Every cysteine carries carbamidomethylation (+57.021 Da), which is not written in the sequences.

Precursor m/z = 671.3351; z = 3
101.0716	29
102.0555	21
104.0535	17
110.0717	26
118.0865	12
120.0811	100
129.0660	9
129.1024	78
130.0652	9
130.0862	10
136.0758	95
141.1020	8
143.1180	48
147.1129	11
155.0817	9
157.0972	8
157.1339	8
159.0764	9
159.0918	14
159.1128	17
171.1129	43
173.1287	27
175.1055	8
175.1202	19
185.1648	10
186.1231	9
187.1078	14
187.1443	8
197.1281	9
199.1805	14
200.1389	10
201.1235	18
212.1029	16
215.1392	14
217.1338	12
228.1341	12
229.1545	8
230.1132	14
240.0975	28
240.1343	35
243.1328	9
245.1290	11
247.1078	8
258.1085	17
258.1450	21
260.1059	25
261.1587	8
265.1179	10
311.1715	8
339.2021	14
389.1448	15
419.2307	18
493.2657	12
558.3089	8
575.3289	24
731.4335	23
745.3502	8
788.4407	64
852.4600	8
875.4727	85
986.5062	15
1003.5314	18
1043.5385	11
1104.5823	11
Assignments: 101.0716 is imm(Q), 102.0555 is imm(E), 104.0535 is imm(M), 118.0865 is y1, 120.0811 is imm(F), 136.0758 is imm(Y), 143.1180 is a2, 157.0972 is y2-H2O, 159.0764 is internal AS, 159.1128 is internal SV-CO, 171.1129 is b2, 175.1055 is y2, 187.1078 is internal SV, 212.1029 is internal TQ-H2O, 217.1338 is internal PF-CO, 230.1132 is internal TQ, 240.0975 is internal QE-H2O, 240.1343 is b3-H2O, 245.1290 is internal PF, 247.1078 is internal YT-H2O, 258.1085 is internal QE, 258.1450 is b3, 260.1059 is internal MQ, 265.1179 is internal YT, 339.2021 is b4-H2O, 419.2307 is y4, 493.2657 is y10-H2O++, 558.3089 is y5-NH3, 575.3289 is y5, 745.3502 is b7, 788.4407 is y8, 875.4727 is y9, 986.5062 is y10-NH3, 1003.5314 is y10, 1104.5823 is y11
Best match: VASVMQEYTQSGGVRPFGV
How sure: confident, 99%
PTMs: none | Chemical formula: C88H138N24O28S | Monoisotopic mass: 2010.9833 Da | Precursor mass error: +0.1 ppm | Cleavages seen: 11 of 18 | Neutral mass: 2010.983 Da

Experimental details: Origin (species): Homo sapiens. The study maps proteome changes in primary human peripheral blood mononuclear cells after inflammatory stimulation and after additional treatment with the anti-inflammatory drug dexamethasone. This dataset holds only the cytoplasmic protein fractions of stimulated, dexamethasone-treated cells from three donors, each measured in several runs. Sample details: material: peripheral blood mononuclear cells; treatment: inflammatory stimulation plus dexamethasone; extract: cytoplasmic proteins. How were the ions fragmented? By HCD.